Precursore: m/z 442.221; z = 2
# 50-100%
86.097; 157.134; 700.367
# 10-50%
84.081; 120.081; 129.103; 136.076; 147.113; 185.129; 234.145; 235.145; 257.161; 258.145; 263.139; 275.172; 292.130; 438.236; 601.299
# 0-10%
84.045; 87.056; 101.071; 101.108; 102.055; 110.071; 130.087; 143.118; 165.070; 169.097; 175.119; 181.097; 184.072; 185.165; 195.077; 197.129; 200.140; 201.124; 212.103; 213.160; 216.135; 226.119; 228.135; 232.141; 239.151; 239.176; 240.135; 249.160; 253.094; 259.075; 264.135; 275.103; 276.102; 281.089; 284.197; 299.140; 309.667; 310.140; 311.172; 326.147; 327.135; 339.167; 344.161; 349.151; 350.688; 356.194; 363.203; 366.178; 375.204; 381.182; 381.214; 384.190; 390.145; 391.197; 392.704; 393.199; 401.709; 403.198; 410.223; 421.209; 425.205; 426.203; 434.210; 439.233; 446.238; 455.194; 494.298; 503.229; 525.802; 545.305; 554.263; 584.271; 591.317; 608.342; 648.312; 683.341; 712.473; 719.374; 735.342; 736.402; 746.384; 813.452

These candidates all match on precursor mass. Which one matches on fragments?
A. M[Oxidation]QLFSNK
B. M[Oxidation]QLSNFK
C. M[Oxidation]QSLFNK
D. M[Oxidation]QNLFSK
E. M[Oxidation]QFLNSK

D

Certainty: 0.99
What each peak is: imm(Q-NH3) = 84.05, imm(K-NH3) = 84.08, imm(L/I) = 86.10, imm(N) = 87.06, imm(Q) = 101.07, imm(K) = 101.11, imm(F) = 120.08, y1-H2O = 129.10, y1-NH3 = 130.09, y1 = 147.11, b2-CH4SO = 212.10, y2-H2O = 216.14, y2 = 234.15, b2-NH3 = 259.08, b2 = 276.10, b3-CH4SO = 326.15, internal QNL = 356.19, y3-H2O = 363.20, internal NLF = 375.20, y3 = 381.21, b3 = 390.15, precursor-CH4SO++ = 410.22, b4-CH4SO = 439.23, y4 = 494.30, b4 = 503.23, y5-NH3 = 591.32, y5 = 608.34, y6-NH3 = 719.37, y6 = 736.40